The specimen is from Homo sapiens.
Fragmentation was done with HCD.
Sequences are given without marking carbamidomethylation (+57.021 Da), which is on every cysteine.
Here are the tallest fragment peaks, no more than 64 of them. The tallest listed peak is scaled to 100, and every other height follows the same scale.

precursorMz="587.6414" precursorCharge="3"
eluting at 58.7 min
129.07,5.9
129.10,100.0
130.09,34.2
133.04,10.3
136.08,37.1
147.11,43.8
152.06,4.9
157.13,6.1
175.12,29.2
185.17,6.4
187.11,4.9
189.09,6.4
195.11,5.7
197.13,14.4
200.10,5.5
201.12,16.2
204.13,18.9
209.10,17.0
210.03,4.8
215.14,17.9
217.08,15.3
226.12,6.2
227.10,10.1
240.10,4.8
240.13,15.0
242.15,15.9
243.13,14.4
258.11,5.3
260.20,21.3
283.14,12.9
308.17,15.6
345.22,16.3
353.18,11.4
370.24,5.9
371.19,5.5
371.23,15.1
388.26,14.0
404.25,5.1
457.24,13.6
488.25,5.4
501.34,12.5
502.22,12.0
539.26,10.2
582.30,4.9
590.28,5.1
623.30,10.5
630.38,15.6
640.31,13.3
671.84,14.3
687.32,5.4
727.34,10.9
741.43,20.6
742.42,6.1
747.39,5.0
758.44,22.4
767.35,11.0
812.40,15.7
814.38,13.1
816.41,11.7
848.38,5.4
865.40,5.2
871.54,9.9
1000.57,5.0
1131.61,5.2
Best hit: KDEEKMEIQEIQLK (confidence 0.50); else KDEEKMELQEIQLK (confidence 0.50)
Mass alone cannot separate the I and L versions.
Peak identities for the first candidate:
m/z 147.11: y1
m/z 260.20: y2
m/z 388.26: y3
m/z 501.34: y4
m/z 630.38: y5
m/z 758.44: y6
m/z 1000.57: y8
m/z 1131.61: y9
m/z 129.10: y1-H2O
m/z 130.09: y1-NH3
m/z 370.24: y3-H2O
m/z 371.23: y3-NH3
m/z 226.12: b2-H2O
m/z 227.10: b2-NH3